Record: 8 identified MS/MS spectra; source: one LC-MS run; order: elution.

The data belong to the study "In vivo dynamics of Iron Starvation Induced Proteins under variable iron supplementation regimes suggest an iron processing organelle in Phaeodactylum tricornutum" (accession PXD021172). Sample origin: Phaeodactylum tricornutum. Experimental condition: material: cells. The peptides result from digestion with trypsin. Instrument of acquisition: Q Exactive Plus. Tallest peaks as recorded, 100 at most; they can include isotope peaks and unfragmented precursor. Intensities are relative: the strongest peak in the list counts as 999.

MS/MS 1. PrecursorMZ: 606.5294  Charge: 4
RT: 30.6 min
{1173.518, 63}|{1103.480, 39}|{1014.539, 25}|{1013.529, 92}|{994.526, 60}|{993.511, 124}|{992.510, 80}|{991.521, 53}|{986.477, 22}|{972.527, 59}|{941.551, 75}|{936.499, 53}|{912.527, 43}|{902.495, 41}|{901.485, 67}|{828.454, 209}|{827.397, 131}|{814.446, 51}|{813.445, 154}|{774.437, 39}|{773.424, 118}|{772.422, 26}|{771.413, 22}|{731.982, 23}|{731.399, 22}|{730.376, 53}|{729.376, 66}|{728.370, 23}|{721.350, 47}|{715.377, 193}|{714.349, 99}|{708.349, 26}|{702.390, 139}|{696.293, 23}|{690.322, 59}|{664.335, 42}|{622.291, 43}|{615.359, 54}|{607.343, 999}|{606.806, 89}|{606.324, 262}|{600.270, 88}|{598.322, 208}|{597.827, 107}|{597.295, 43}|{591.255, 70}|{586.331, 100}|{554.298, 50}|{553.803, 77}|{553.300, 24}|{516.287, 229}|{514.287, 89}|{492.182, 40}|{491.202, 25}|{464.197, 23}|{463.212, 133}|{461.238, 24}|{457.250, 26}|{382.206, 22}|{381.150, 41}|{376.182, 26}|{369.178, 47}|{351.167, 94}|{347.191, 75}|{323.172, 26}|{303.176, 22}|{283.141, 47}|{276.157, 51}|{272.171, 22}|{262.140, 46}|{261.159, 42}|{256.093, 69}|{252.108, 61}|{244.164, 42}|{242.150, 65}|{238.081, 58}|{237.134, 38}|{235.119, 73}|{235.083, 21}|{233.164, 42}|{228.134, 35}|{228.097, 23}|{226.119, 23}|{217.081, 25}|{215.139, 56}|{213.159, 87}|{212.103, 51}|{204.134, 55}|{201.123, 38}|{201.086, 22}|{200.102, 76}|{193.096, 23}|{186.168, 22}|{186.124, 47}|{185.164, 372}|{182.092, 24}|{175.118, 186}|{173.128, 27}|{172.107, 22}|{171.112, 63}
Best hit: VLQENHVVNGC[+57.0215]C[+57.0215]WLNHSNDK 99%
PTMs: carbamidomethylation on C11 and carbamidomethylation on C12 | Formula: C101H155N33O33S2 | Matched intensity: 15%
Fragment ions: [(262.140, "y2"), (376.182, "y3"), (463.212, "y4"), (600.270, "y5"), (827.397, "y7"), (1173.518, "y9"), (464.197, "y11^3"), (213.159, "b2"), (721.350, "b6"), (696.293, "y6-H2O"), (901.485, "b8-H2O"), (185.164, "a2"), (186.168, "a2 iso1"), (902.495, "b8-H2O iso1")]

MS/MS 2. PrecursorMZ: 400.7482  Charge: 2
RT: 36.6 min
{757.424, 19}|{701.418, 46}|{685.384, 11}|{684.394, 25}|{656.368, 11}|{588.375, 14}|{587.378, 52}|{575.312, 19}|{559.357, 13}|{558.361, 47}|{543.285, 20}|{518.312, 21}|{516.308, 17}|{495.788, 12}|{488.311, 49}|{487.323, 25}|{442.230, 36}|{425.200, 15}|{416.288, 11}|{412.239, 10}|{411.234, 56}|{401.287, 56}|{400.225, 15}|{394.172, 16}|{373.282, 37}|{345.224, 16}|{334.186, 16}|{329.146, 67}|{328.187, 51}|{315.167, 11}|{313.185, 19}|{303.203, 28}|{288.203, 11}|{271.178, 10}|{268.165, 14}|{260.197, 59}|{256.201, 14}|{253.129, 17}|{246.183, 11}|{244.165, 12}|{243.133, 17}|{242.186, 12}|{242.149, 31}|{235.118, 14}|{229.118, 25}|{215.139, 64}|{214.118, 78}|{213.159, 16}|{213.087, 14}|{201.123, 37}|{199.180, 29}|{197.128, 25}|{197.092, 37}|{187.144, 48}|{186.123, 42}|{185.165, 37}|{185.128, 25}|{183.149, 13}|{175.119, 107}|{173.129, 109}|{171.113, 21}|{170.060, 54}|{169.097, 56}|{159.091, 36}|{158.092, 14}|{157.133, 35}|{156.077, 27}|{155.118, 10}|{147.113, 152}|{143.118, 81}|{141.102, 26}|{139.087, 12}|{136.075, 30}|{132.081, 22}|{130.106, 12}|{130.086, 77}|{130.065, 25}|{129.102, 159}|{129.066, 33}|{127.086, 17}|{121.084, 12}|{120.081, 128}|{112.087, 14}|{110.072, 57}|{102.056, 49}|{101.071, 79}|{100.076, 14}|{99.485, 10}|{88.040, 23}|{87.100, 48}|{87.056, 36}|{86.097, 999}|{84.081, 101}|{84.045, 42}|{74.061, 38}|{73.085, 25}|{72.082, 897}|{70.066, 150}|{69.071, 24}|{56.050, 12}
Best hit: VNVDLLK 99%
PTMs: none | Formula: C36H65N9O11 | Matched intensity: 59%
Fragment ions: [(147.113, "y1"), (260.197, "y2"), (373.282, "y3"), (488.311, "y4"), (587.378, "y5"), (701.418, "y6"), (214.118, "b2"), (313.185, "b3"), (129.102, "y1-H2O"), (130.086, "y1-NH3"), (242.186, "y2-H2O"), (684.394, "y6-NH3"), (197.092, "b2-NH3"), (186.123, "a2"), (201.123, "internal DL-CO"), (229.118, "internal DL"), (328.187, "internal VDL"), (329.146, "internal NVD"), (442.230, "internal NVDL"), (72.082, "immonium V"), (84.081, "immonium K-NH3"), (86.097, "immonium L/I"), (87.056, "immonium N"), (88.040, "immonium D"), (73.085, "immonium V iso1"), (87.100, "immonium L/I iso1"), (130.106, "y1-H2O iso1")]

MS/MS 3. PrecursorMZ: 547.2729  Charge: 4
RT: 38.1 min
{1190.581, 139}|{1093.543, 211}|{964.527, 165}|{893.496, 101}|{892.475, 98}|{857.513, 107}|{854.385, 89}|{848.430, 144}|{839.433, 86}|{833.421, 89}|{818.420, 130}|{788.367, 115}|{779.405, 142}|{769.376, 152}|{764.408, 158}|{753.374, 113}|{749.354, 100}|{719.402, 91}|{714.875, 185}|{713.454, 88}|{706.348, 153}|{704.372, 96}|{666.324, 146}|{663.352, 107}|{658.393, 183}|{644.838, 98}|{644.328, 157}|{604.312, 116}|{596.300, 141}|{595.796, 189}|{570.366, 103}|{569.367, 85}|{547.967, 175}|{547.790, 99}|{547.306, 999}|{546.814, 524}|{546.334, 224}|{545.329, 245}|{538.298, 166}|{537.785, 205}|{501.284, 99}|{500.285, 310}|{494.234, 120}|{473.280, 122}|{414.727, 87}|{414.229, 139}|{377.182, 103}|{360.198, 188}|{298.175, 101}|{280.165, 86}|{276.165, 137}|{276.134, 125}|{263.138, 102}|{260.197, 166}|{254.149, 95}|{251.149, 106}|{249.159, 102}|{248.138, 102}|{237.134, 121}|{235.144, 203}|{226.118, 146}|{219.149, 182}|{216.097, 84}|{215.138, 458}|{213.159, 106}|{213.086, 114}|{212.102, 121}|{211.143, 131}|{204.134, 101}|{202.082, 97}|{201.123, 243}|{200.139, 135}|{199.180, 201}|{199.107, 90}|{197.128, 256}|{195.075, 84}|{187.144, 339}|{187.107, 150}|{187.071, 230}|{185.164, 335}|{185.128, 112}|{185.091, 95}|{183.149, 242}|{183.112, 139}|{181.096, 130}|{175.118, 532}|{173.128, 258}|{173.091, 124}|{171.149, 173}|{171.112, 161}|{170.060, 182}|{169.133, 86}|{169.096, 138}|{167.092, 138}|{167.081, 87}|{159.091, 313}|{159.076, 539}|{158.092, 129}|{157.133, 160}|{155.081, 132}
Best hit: DAFVANHQLPPYEKNEWK 90%
PTMs: none | Formula: C101H144N26O29 | Matched intensity: 12%
Fragment ions: [(704.372, "y5"), (833.421, "y6"), (187.071, "b2"), (1093.543, "b10"), (1190.581, "b11"), (595.796, "b11^2"), (159.076, "a2"), (159.091, "immonium W"), (596.300, "b11^2 iso1")]

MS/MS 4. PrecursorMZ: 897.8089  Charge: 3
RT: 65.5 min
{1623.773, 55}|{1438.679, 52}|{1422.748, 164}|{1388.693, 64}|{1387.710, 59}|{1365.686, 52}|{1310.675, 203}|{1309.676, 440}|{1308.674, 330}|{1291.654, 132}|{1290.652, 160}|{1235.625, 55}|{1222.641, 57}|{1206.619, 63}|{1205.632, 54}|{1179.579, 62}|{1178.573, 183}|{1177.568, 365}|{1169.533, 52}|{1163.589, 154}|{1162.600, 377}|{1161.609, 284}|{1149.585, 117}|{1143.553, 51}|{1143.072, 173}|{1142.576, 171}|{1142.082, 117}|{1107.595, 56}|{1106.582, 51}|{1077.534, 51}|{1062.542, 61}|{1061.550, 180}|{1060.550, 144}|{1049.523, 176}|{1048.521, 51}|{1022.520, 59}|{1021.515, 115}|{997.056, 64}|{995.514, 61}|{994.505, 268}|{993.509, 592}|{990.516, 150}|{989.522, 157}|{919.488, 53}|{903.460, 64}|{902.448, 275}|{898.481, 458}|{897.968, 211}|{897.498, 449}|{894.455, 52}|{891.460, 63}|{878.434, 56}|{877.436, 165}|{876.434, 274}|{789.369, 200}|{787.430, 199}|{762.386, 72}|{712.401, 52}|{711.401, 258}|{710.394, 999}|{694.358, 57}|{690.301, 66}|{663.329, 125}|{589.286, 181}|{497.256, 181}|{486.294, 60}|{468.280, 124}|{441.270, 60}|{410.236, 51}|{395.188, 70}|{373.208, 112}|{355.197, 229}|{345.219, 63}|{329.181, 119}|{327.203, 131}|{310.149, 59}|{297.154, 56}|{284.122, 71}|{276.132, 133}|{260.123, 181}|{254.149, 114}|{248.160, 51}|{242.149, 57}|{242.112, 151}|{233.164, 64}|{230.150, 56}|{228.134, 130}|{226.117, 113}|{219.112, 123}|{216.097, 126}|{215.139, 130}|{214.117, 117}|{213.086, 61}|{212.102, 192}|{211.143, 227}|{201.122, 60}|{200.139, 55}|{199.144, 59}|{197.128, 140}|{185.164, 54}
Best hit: VVPIPQALHLC[+57.0215]VEELPADPNGGLPR 90%
PTMs: carbamidomethylation on C11 | Formula: C120H195N33O35S | Matched intensity: 21%
Fragment ions: [(710.394, "y7"), (993.509, "y10"), (497.256, "y10^2"), (1106.582, "y11"), (1235.625, "y12"), (1623.773, "y15"), (1142.082, "y21^2"), (199.144, "b2"), (711.401, "y7 iso1"), (712.401, "y7 iso2"), (994.505, "y10 iso1"), (995.514, "y10 iso2"), (1142.576, "y21^2 iso1"), (1143.072, "y21^2 iso2")]

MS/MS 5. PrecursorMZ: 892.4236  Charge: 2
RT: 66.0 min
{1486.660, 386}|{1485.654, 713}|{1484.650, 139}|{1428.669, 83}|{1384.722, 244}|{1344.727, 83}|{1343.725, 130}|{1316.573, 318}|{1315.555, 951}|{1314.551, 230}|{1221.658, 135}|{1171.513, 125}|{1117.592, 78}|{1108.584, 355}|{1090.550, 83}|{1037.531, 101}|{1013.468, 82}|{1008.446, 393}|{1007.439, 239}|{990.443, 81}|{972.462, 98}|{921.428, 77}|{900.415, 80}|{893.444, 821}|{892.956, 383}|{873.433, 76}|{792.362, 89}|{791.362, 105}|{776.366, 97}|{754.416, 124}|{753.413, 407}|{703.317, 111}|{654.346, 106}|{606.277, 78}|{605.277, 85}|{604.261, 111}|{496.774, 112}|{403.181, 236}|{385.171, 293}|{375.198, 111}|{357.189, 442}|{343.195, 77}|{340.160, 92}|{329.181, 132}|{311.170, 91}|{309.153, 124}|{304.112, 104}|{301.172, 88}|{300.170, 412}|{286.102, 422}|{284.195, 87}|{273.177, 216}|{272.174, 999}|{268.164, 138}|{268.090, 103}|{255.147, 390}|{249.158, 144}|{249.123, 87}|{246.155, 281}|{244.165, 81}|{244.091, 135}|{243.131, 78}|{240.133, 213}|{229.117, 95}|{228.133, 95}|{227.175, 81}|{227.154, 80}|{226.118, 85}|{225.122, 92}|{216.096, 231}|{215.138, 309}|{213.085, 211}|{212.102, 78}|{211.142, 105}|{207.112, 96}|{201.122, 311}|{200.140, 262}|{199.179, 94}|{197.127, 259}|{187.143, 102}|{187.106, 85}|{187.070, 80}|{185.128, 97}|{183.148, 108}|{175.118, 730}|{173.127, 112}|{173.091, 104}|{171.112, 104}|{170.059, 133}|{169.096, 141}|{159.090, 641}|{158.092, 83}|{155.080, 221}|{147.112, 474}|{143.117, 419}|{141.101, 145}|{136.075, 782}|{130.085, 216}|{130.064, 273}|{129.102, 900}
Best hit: WLGIGSYSEWTEEAR 90%
PTMs: none | Formula: C81H114N20O26 | Matched intensity: 27%
Fragment ions: [(175.118, "y1"), (246.155, "y2"), (375.198, "y3"), (605.277, "y5"), (791.362, "y6"), (1007.439, "y8"), (1314.551, "y11"), (1484.650, "y13"), (300.170, "b2"), (357.189, "b3"), (158.092, "y1-NH3"), (272.174, "a2"), (228.133, "internal GIG"), (284.195, "internal LGI"), (136.075, "immonium Y"), (159.090, "immonium W"), (273.177, "a2 iso1"), (301.172, "b2 iso1"), (792.362, "y6 iso1")]

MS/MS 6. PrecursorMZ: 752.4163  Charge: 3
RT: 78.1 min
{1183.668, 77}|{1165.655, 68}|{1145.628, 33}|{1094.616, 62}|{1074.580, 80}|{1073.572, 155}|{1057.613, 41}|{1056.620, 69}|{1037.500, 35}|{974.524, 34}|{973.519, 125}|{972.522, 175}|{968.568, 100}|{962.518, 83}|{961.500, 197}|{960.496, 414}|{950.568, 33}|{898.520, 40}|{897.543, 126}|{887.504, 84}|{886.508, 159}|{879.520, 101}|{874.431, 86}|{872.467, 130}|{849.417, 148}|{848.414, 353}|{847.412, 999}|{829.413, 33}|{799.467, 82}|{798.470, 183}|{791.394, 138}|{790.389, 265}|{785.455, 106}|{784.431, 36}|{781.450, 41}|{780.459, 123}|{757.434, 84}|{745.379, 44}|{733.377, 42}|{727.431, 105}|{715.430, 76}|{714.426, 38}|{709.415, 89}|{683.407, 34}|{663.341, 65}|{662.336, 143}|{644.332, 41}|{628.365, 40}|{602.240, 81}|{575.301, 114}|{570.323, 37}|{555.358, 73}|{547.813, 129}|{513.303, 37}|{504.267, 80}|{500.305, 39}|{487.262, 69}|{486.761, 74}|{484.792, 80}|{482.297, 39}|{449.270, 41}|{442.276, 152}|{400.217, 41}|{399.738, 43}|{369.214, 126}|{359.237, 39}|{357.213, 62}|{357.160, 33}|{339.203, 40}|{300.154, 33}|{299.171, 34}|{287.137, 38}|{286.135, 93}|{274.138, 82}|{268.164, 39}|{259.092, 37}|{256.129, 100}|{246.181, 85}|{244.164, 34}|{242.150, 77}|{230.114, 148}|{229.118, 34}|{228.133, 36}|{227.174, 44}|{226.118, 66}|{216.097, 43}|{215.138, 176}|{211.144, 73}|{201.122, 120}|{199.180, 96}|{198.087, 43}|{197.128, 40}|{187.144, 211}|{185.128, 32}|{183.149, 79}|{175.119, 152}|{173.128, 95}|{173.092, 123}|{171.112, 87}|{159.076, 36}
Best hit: VGEIIATAAAATLTPC[+57.0215]VLELGGK 90%
PTMs: carbamidomethylation on C16 | Formula: C99H171N25O32S | Matched intensity: 12%
Fragment ions: [(715.430, "y7"), (972.522, "y9"), (486.761, "y9^2"), (1073.572, "y10"), (872.467, "y18^2"), (286.135, "b3"), (357.213, "y4-NH3"), (287.137, "b3 iso1"), (487.262, "y9^2 iso1"), (973.519, "y9 iso1"), (974.524, "y9 iso2"), (1074.580, "y10 iso1")]

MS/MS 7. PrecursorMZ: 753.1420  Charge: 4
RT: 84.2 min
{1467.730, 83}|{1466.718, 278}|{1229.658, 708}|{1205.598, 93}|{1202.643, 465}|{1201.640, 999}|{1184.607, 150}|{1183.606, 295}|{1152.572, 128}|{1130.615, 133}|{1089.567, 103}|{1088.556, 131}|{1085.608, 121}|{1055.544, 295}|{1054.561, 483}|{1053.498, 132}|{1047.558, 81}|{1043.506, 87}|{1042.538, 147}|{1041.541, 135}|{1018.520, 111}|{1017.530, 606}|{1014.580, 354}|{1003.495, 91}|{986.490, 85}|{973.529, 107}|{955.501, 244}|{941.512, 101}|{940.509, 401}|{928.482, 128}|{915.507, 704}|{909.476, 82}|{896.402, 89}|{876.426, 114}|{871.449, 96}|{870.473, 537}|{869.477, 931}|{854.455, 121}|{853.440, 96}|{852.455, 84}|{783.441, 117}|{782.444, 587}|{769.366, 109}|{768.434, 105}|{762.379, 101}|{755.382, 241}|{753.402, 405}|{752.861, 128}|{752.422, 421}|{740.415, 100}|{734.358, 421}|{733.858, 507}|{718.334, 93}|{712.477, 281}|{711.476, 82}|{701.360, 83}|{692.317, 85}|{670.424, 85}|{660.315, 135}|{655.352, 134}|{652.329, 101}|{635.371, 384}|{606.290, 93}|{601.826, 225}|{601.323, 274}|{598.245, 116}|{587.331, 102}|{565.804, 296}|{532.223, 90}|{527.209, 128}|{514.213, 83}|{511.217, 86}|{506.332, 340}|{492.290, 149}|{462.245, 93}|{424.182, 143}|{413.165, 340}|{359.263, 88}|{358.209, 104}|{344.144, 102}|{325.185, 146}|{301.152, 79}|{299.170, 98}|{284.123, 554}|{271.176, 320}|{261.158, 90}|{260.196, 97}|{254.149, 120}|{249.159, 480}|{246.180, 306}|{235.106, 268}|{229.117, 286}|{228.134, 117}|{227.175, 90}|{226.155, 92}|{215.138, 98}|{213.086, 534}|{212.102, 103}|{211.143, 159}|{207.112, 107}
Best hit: LDDSTKPLFLAIASAPDAENASFEFLVK 99%
PTMs: none | Formula: C138H213N31O44 | Matched intensity: 59%
Fragment ions: [(246.180, "y2"), (359.263, "y3"), (506.332, "y4"), (635.371, "y5"), (782.444, "y6"), (869.477, "y7"), (940.509, "y8"), (1054.561, "y9"), (1183.606, "y10"), (1466.718, "y13"), (733.858, "y13^2"), (769.366, "y14^2"), (229.117, "b2"), (344.144, "b3"), (532.223, "b5"), (660.315, "b6"), (1017.530, "b9"), (1130.615, "b10"), (565.804, "b10^2"), (1201.640, "b11"), (601.323, "b11^2"), (462.245, "y8-NH3^2"), (413.165, "b4-H2O"), (514.213, "b5-H2O"), (852.455, "b8-H2O"), (853.440, "b8-NH3"), (207.112, "internal SF-CO"), (211.143, "internal PL"), (213.086, "internal PD"), (226.155, "internal KP"), (235.106, "internal SF"), (261.158, "internal LF"), (284.123, "internal APD"), (358.209, "internal PLF"), (424.182, "internal FEF"), (511.217, "internal SFEF"), (527.209, "internal PDAEN"), (598.245, "internal PDAENA"), (601.826, "b11^2 iso1"), (734.358, "y13^2 iso1"), (783.441, "y6 iso1"), (870.473, "y7 iso1"), (941.512, "y8 iso1"), (1184.607, "y10 iso1"), (1202.643, "b11 iso1"), (1467.730, "y13 iso1")]

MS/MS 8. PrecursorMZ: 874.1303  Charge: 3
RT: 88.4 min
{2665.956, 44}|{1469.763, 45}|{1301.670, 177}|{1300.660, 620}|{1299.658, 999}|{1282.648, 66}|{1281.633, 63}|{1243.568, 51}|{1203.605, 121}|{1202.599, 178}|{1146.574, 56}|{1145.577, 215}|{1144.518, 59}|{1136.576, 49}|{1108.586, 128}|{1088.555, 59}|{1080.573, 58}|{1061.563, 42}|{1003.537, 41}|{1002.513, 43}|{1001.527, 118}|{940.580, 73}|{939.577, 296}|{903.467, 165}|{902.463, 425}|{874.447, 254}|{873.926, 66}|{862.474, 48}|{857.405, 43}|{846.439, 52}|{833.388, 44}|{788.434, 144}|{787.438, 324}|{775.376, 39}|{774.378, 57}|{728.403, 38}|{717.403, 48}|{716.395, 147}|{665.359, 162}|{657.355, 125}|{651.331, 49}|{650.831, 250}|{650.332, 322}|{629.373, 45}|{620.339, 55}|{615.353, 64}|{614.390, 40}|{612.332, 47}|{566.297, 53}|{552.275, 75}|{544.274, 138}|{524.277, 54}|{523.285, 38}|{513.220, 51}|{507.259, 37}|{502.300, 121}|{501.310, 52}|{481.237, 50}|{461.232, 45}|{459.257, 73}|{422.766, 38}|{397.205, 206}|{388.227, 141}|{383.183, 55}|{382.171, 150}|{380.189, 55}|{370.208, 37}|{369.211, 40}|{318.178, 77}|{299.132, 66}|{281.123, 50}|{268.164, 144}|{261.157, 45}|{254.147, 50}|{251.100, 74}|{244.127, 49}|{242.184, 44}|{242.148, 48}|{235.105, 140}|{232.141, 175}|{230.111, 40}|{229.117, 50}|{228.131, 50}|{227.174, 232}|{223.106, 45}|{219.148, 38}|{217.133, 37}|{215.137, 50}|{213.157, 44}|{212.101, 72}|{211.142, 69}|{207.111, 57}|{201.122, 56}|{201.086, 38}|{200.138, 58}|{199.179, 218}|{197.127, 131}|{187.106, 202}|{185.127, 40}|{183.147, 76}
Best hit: YAFVALPVAEFLPGGSVDATNIGVGR 99%
PTMs: none | Formula: C121H186N30O35 | Matched intensity: 68%
Fragment ions: [(232.141, "y2"), (388.227, "y4"), (501.310, "y5"), (615.353, "y6"), (716.395, "y7"), (787.438, "y8"), (902.463, "y9"), (1001.527, "y10"), (1088.555, "y11"), (1145.577, "y12"), (1202.599, "y13"), (1299.658, "y14"), (650.332, "y14^2"), (235.105, "b2"), (382.171, "b3"), (481.237, "b4"), (552.275, "b5"), (665.359, "b6"), (1061.563, "b10"), (1281.633, "y14-H2O"), (1282.648, "y14-NH3"), (207.111, "a2"), (183.147, "internal LP-CO"), (185.127, "internal AL"), (187.106, "internal SV"), (197.127, "internal PV"), (200.138, "internal NI-CO"), (201.086, "internal AE"), (211.142, "internal LP"), (212.101, "internal PGG"), (228.131, "internal NI"), (244.127, "internal GSV"), (261.157, "internal FL"), (268.164, "internal PVA"), (299.132, "internal PGGS"), (318.178, "internal AFV"), (397.205, "internal PVAE"), (461.232, "internal AEFL"), (544.274, "internal PVAEF"), (657.355, "internal PVAEFL"), (650.831, "y14^2 iso1"), (651.331, "y14^2 iso2"), (717.403, "y7 iso1"), (788.434, "y8 iso1"), (903.467, "y9 iso1"), (1146.574, "y12 iso1"), (1203.605, "y13 iso1"), (1300.660, "y14 iso1"), (1301.670, "y14 iso2")]